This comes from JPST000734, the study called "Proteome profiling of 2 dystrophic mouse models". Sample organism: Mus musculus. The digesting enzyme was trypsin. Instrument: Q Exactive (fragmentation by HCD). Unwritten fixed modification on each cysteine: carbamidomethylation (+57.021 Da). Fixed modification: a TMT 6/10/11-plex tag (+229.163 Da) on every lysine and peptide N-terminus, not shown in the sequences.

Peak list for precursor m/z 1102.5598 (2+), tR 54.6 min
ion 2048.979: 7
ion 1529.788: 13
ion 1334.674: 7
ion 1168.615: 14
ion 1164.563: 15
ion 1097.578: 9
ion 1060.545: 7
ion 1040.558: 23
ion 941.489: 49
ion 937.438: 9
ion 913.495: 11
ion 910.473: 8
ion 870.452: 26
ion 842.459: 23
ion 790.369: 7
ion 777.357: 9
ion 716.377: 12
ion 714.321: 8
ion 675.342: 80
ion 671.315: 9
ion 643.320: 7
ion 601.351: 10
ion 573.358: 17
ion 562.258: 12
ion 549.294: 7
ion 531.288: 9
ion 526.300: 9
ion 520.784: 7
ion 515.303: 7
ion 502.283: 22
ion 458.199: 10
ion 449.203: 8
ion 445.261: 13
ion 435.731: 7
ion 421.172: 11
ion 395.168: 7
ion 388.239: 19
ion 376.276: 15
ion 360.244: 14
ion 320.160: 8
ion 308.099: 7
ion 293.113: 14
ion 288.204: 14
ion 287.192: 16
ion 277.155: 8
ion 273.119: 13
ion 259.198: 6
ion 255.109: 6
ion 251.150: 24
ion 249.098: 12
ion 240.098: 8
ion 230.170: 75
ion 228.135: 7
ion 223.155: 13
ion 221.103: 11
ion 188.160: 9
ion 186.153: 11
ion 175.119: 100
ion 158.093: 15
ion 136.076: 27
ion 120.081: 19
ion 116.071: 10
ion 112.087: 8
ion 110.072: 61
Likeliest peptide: GTGGVDT(-h2o)AAVGAVFDISNADR (0.80) / GTGGVD(-h2o)TAAVGAVFDISNADR (0.05)
Same sequence; the site is what is uncertain.
Organism: Mus musculus
Precursor neutral mass: 2203.105 Da
Matched peaks, assuming the first:
  175.119 y1
  562.258 y5
  675.342 y6
  790.369 y7
  937.438 y8
  1164.563 y11
  1334.674 y13
  287.192 b1
  388.239 b2
  445.261 b3
  502.283 b4
  601.351 b5
  716.377 b6
  870.452 b8
  941.489 b9
  1040.558 b10
  1097.578 b11
  1168.615 b12
  1529.788 b15
  158.093 y1-NH3
  273.119 y2-NH3
  458.199 y4-NH3
  259.198 a1
  360.244 a2
  573.358 a5
  842.459 a8
  913.495 a9
  228.135 internal AVG
  112.087 immonium R-NH3
  120.081 immonium F
  230.170 intact tag